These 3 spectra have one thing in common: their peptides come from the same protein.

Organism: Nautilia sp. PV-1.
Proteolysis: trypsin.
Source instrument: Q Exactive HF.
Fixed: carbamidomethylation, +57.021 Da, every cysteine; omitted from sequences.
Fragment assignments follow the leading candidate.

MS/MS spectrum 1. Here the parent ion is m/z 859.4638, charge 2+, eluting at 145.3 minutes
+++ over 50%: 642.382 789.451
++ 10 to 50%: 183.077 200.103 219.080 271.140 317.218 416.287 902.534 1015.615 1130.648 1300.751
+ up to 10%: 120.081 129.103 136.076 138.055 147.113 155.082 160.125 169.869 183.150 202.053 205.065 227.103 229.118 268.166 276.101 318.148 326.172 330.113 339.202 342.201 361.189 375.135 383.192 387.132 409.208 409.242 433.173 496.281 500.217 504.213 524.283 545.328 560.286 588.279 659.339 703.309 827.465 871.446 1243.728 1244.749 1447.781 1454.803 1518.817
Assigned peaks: y1 +K (147.113), y3 +GL (317.218), y4 +V (416.287), y5 +E (545.328), y6 +P (642.382), y7 +F (789.451), y8 +L (902.534), y9 +L (1015.615), y10 +D (1130.648), y11 +L (1243.728), y12 +G (1300.751), y13 +M[+15.9949] (1447.781), y14 +A (1518.817), b2 +AQ (200.103), b3 +A (271.140), b6 +M[+15.9949]GL (588.279), b7 +D (703.309), y1-H2O (129.103), b2-NH3 (183.077), b6-CH4SO (524.283), a6 (560.286), precursor-CH4SO²⁺ (827.465), M[+15.9949]G internal (205.065), AM[+15.9949] internal (219.080), PE internal (227.103), LD internal (229.118), AM[+15.9949]G internal (276.101), M[+15.9949]GL internal (318.148), PEV internal (326.172), LDL internal (342.201), PEVG internal (383.192), M[+15.9949]GLD internal (433.173), F immonium (120.081)
Best candidate: AQAM[+15.9949]GLDLLFPEVGLK, 0.99

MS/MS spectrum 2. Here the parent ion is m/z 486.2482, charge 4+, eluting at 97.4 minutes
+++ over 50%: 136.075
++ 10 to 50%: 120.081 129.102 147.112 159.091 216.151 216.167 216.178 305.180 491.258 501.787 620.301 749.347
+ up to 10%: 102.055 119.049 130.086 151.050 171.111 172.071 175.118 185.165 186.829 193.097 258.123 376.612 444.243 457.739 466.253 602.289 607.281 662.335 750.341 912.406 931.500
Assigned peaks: y1 +K (147.112), y3 +GT (305.180), y4 +W (491.258), y5 +E (620.301), y6 +E (749.347), y7 +Y (912.406), b2²⁺ +KK (129.102), b8 (931.500), b8²⁺ (466.253), y1-NH3 (130.086), y5-H2O (602.289), b8-NH3²⁺ (457.739), IG internal (171.111), GN internal (172.071), E immonium (102.055), F immonium (120.081), Y immonium (136.075), W immonium (159.091)
Best candidate: KKNEFIGNVYEEWGTK, 0.99

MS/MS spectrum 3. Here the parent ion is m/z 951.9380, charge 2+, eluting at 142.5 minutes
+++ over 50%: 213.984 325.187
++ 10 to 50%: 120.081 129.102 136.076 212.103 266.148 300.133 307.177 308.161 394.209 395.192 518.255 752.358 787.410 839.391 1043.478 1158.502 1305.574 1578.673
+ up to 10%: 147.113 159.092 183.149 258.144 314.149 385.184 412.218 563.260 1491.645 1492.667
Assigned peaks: y1 +K (147.113), y4 +NEQ (518.255), y6 +SF (752.358), y7 +S (839.391), y9 +GF (1043.478), y10 +D (1158.502), y11 +F (1305.574), y12 +W (1491.645), y13 +S (1578.673), b2 +NP (212.103), b3 +I (325.187), b4 +S (412.218), y1-H2O (129.102), y2-NH3 (258.144), b3-H2O (307.177), b3-NH3 (308.161), b4-H2O (394.209), b4-NH3 (395.192), F immonium (120.081), W immonium (159.092)
Best candidate: NPISWFDGFSSFNEQK, 0.99

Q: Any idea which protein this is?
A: Ribonucleoside-diphosphate reductase subunit beta (NAMH_0404, B9L869, Nautilia profundicola).

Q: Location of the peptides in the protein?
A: KKNEFIGNVYEEWGTK (152-167), AQAMGLDLLFPEVGLK (294-309), NPISWFDGFSSFNEQK (310-325).

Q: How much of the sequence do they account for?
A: 48 of 346 residues; coverage 14%.